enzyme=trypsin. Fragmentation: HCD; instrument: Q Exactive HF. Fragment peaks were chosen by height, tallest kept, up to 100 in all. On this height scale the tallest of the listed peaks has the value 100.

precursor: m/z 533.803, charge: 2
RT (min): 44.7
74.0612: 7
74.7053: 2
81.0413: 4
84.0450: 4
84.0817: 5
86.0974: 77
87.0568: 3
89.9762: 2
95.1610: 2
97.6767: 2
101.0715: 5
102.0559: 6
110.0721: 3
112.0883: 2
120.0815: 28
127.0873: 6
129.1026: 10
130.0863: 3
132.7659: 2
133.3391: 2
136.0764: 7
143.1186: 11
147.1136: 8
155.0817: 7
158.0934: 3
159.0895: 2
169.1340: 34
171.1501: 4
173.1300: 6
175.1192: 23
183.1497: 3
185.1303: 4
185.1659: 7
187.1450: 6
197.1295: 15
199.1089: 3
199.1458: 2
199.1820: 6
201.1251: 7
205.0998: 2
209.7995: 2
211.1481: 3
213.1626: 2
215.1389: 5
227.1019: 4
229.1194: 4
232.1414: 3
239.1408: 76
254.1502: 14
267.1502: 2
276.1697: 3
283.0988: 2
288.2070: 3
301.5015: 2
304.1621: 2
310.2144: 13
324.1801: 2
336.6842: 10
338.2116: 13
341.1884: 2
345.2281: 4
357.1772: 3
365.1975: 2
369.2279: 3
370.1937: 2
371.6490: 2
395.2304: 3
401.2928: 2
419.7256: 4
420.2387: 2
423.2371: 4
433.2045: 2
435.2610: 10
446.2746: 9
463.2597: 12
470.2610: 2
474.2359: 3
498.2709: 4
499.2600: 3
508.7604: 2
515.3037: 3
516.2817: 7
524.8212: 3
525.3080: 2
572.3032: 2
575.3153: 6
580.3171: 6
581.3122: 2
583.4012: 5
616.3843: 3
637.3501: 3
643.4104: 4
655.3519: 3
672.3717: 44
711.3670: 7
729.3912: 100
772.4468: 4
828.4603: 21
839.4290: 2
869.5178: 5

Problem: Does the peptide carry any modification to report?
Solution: Yes, specifically formylation on the N-terminus.

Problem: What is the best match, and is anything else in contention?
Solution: (+27.99)-IPVGPETLGR - 85%

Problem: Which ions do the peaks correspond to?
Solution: 74.0612 T immonium, 84.0450 E-H2O immonium, 86.0974 L/I immonium, 102.0559 E immonium, 112.0883 R-NH3 immonium, 127.0873 internal GP-CO, 155.0817 internal GP, 158.0934 y_1-NH3, 169.1340 internal PV-CO, 175.1192 y_1, 187.1450 internal TL-CO, 197.1295 internal PV, 199.1089 internal PE-CO, 211.1481 a_2, 215.1389 internal TL, 227.1019 internal PE, 232.1414 y_2, 239.1408 b_2, 254.1502 internal PVG, 310.2144 a_3, 336.6842 y_6++, 338.2116 b_3, 345.2281 y_3, 365.1975 y_7++, 395.2304 b_4, 446.2746 y_4, 463.2597 y_9++, 575.3153 y_5, 655.3519 y_6-NH3, 672.3717 y_6, 729.3912 y_7, 828.4603 y_8

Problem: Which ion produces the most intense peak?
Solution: m/z 729.3912 is identified as y_7, representing the last 7 residues (GPETLGR), charge 1+.

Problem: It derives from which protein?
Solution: ATP synthase F(1) complex subunit beta, mitochondrial (ATP5F1B, P06576), residues 134 to 143.